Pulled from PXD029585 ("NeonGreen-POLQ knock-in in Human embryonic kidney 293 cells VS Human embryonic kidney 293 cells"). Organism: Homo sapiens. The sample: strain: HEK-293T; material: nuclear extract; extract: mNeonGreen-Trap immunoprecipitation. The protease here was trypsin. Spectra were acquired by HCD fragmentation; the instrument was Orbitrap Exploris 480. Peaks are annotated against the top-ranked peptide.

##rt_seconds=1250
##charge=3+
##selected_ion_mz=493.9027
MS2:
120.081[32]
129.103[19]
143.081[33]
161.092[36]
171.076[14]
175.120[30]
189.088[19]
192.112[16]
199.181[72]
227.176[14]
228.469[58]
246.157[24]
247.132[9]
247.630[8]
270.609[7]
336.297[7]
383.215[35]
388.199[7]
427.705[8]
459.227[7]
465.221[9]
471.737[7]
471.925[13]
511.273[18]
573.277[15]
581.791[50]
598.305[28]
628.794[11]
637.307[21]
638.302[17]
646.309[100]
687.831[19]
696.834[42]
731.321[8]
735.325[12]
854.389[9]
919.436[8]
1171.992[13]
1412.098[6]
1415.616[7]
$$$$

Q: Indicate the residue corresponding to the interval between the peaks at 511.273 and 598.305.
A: The spacing of 87.032 matches serine (S), whose residue mass is 87.032.

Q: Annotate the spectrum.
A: 120.081 = immonium F, 161.092 = a(2), 171.076 = b(2)-H2O, 175.120 = y(1), 189.088 = b(2), 192.112 = y(3) 2+, 246.157 = y(2), 247.630 = y(4)-NH3 2+, 383.215 = y(3), 511.273 = y(4), 573.277 = y(10)-NH3 2+, 581.791 = y(10) 2+, 598.305 = y(5), 637.307 = y(11)-H2O 2+, 646.309 = y(11) 2+, 687.831 = y(12)-H2O 2+, 696.834 = y(12) 2+, 735.325 = b(7), 919.436 = y(8)

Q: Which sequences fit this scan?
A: STESRSSFSQHAR [secure]

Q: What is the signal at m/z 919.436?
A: m/z 919.436, ion y(8), the last 8 residues (SSFSQHAR), charge 1+.

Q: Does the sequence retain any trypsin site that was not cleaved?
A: 1 altogether: after R5.

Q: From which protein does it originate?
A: Prelamin-A/C (LMNA, P02545), residues 423 to 435.